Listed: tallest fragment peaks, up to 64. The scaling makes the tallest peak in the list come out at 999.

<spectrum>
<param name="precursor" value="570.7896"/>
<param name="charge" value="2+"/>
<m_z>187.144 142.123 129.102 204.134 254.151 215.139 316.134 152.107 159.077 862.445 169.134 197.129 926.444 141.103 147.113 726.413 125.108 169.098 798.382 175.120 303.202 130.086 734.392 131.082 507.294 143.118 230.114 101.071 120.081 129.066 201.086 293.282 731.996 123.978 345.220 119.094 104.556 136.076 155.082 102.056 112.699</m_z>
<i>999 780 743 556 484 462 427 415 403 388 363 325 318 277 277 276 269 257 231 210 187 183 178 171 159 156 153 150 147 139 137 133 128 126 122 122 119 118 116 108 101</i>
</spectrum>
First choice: LTGASGM[Oxidation]GFVGK
How sure: 99%
Molecular formula: C49H81N13O16S; Error: +0.1 ppm; Backbone bonds with an ion: 6 of 11; Taxon: Cupriavidus necator
Matched peaks:
120.08 imm(F)
129.10 y1-H2O
130.09 y1-NH3
147.11 y1
187.14 a2
197.13 b2-H2O
204.13 y2
215.14 b2
230.11 int. TGA
254.15 b3-H2O
303.20 y3
507.29 y5
798.38 y8
862.45 y10-CH4SO
926.44 y10

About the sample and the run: Species sampled: Cupriavidus necator H16. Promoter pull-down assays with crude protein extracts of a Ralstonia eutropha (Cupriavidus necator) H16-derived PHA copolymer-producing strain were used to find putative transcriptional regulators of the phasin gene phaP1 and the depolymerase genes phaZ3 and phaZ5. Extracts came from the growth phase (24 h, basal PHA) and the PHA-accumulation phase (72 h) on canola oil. The sample: strain: Re2058/pCB113 (derived from H16); material: promoter pull-down eluate from crude protein extract; medium: mineral salts medium with canola oil and urea; treatment: promoter DNA pull-down. Digest: trypsin. Instrument used: Q Exactive HF. Note that fragments of known charge are reported as if singly charged.